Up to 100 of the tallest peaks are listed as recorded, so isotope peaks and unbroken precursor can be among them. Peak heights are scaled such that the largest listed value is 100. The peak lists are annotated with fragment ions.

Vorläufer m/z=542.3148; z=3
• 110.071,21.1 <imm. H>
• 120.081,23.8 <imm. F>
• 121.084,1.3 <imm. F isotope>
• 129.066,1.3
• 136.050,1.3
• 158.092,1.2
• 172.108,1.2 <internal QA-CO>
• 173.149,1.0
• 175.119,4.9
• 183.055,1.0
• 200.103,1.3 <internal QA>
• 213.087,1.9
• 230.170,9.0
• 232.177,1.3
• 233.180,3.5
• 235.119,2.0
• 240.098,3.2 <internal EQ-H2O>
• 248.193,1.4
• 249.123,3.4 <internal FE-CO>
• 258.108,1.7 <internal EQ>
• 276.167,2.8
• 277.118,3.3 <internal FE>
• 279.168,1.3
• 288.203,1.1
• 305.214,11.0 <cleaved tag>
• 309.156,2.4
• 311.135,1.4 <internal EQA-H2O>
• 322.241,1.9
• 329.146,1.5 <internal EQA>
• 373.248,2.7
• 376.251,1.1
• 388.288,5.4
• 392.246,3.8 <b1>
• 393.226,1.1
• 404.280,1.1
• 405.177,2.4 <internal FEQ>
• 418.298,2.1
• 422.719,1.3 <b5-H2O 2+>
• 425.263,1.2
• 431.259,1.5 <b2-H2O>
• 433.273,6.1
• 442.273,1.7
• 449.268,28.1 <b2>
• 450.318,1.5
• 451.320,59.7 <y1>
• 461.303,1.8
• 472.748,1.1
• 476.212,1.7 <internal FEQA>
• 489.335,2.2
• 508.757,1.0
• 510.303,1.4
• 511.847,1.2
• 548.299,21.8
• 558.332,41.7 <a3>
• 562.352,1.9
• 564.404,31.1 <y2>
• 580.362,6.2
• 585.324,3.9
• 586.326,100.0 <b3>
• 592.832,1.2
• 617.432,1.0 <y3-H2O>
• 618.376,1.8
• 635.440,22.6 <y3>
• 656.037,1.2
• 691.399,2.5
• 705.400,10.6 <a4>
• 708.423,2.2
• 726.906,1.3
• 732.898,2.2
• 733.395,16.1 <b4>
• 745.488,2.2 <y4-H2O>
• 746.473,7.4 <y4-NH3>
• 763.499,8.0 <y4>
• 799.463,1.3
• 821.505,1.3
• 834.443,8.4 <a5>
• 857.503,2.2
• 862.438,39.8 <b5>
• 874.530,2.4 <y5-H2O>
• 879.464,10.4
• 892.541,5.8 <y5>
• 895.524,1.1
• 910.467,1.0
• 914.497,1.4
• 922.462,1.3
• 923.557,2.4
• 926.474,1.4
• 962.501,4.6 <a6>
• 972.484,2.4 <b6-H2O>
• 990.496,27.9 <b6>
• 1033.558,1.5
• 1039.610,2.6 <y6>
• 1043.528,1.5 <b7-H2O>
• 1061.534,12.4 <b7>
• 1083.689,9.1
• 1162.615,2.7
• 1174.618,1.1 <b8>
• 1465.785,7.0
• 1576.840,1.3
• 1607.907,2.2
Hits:
1. (+304.21)-SGHFEQAIK(+304.21) - 99%
Theoretical neutral mass: 1623.9230 Da
Source protein: Spectrin beta chain, non-erythrocytic 1 (Sptbn1, Q62261)
Position in protein: 691-699
Species: Mus musculus
Residues whose order the peaks leave open: none

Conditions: Taxon: Mus musculus. Sample conditions: strain: C57BL/6J; genotype: wild type; mixed in run: ages 6, 15, 24 and 30 months. Protein cleavage by trypsin. Mass spectrometer: Orbitrap Fusion Lumos.